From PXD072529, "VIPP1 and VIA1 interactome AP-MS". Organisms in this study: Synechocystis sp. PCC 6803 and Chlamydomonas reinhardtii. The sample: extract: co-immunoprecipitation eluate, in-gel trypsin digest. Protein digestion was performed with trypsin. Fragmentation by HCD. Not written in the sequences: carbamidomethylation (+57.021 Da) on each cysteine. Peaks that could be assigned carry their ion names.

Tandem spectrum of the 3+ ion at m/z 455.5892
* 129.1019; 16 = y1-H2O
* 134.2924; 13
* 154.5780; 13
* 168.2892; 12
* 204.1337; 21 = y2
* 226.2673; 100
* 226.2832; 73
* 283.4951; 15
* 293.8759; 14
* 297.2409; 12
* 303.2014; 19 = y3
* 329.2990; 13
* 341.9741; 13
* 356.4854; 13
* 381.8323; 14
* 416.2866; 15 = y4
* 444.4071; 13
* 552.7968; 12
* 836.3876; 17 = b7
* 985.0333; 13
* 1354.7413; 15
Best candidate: LNDHDQILLVGK
Estimated confidence: fairly confident, 90%
PTMs: none
Elemental formula: C60H101N17O19
Intensity explained: 20%
Source protein: Phosphatidate cytidylyltransferase (CHLRE_03g186200v5, A0A2K3DY25)
Observed mass: 1363.746 Da